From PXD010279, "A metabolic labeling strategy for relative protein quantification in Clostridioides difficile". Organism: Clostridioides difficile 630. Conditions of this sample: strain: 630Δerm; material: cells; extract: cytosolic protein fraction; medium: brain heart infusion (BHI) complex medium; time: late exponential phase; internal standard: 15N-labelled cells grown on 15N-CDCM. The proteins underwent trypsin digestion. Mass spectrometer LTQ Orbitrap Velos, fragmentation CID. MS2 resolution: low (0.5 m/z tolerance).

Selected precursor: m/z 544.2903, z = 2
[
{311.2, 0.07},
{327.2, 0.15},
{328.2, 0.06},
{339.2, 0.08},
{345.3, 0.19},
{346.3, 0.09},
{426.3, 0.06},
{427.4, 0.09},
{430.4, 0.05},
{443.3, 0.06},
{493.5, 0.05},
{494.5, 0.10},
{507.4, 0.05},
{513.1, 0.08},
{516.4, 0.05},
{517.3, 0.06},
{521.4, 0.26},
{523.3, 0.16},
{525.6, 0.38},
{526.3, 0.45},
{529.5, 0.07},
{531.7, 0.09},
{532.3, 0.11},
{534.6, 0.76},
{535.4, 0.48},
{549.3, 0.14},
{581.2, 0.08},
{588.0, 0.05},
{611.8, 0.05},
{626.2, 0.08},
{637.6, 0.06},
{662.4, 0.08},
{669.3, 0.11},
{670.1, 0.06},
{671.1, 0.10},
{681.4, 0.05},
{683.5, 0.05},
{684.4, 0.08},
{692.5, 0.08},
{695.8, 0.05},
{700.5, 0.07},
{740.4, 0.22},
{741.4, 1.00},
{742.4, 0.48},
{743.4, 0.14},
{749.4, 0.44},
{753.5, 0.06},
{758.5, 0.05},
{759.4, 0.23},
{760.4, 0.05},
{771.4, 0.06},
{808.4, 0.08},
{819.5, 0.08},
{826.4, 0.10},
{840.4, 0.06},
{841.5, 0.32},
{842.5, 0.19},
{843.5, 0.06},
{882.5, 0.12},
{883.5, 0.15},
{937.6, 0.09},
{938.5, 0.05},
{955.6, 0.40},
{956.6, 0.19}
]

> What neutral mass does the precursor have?
1086.566 Da; that is (m/z − 1.00728) times 2.

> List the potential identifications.
(pyro)-QAGVSISTVSR
Confidence: firm

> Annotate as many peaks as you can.
m/z 549.3: y5
m/z 662.4: y6
m/z 749.4: y7
m/z 339.2: b4
m/z 426.3: b5
m/z 626.2: b7
m/z 826.4: b9
m/z 532.3: y5-NH3
m/z 521.4: b6-H2O
m/z 808.4: b9-H2O
m/z 311.2: a4

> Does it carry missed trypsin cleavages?
Missed cleavages: none.

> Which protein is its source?
Transcriptional regulator, LacI family (ccpA, Q18AR8), residues 13 to 23.

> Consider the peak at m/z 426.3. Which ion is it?
m/z 426.3: b5, the first 5 residues (QAGVS), charge 1+.

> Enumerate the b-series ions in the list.
b4, b5, b7 and b9.